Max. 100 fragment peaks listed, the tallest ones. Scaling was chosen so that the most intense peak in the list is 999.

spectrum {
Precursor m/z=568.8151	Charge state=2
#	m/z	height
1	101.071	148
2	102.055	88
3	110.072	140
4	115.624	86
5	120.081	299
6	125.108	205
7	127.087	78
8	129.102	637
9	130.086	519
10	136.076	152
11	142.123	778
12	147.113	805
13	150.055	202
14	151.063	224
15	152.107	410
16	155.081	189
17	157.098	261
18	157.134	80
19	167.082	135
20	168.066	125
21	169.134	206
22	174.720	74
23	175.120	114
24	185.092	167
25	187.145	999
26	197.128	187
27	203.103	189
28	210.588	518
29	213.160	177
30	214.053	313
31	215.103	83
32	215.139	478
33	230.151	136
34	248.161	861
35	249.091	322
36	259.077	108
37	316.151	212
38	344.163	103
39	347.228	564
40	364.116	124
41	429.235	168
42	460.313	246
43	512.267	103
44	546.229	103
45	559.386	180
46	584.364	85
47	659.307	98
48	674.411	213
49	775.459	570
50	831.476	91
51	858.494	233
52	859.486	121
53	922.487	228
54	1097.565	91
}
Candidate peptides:
  LTM[+15.9949]TDVIVTK, probability 0.99
Molecular formula: C49H89N11O17S | Theoretical neutral mass: 1135.6159 Da | Mass error: -0.2 ppm | Explained intensity: 59% | Backbone bonds with an ion: 9 of 9 | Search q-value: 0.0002 | Order not shown by the fragments: none
Identified fragments:
129.102,y1-H2O+
130.086,y1-NH3+
147.113,y1+
187.145,a2+
197.128,b2-H2O+
213.160,int VI
215.103,int DV
215.139,b2+
230.151,y2-H2O+
248.161,y2+
249.091,int TM[+15.9949]
316.151,int TDV
344.163,b3-H2O+
347.228,y3+
364.116,int M[+15.9949]TD
429.235,int TDVI
460.313,y4+
512.267,y9++
559.386,y5+
659.307,b6-H2O+
674.411,y6+
775.459,y7+
858.494,y8-CH4SO+
922.487,y8+

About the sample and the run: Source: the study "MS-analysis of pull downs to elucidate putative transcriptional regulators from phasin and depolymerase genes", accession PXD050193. Sample source (organism): Cupriavidus necator H16. Recorded for this sample: strain: Re2058/pCB113 (derived from H16); material: promoter pull-down eluate from crude protein extract; medium: mineral salts medium with canola oil and urea; treatment: promoter DNA pull-down. Digestion was done with trypsin. The data come from Q Exactive HF. These are deconvoluted peaks, so an ion of higher charge, the precursor included, can appear at its 1+ m/z.